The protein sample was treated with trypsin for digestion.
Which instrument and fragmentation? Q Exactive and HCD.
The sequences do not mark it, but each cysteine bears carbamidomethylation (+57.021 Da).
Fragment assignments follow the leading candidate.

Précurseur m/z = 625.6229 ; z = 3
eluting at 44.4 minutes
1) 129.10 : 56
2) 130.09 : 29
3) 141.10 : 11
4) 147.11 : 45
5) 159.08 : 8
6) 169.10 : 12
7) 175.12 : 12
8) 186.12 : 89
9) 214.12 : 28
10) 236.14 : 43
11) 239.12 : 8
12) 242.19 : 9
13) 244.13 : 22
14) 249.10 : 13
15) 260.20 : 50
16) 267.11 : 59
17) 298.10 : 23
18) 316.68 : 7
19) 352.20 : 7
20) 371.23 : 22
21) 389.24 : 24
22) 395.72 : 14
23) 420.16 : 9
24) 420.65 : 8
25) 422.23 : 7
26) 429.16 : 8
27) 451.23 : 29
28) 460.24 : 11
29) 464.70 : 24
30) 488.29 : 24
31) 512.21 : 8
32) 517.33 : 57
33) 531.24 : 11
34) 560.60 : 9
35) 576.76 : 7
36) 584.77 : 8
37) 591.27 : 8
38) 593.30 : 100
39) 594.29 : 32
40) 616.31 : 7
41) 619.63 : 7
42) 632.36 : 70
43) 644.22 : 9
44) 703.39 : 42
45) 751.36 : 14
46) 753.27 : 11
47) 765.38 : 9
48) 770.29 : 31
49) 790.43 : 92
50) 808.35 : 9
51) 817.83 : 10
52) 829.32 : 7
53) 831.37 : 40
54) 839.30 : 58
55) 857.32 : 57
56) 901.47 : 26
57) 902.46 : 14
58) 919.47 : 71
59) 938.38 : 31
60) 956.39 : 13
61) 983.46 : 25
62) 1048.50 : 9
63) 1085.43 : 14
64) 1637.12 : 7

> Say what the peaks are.
147.11 = y1 +K; 260.20 = y2 +I; 389.24 = y3 +E; 517.33 = y4 +K; 632.36 = y5 +N[Deamidated]; 316.68 = y5^2; 703.39 = y6 +A; 352.20 = y6^2; 790.43 = y7 +S; 395.72 = y7^2; 919.47 = y8 +E; 460.24 = y8^2; 751.36 = y14^2; 831.37 = y15^2 +C; 214.12 = b2 +NV; 770.29 = b7; 857.32 = b8 +S; 429.16 = b8^2; 956.39 = b9 +V; 1085.43 = b10 +E; 808.35 = b15^2; 129.10 = y1-H2O; 130.09 = y1-NH3; 242.19 = y2-H2O; 371.23 = y3-H2O; 901.47 = y8-H2O; 902.46 = y8-NH3; 451.23 = y8-H2O^2; 753.27 = b7-NH3; 839.30 = b8-H2O; 420.16 = b8-H2O^2; 420.65 = b8-NH3^2; 938.38 = b9-H2O; 186.12 = a2; 829.32 = a8; 619.63 = precursor-H2O^3; 159.08 = internal-SA; 244.13 = internal-N[Deamidated]K; 298.10 = internal-CH

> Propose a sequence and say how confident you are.
NVCHGSDSVESAN[Deamidated]KEIK, very strong

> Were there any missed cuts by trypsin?
After K14; 1 in total.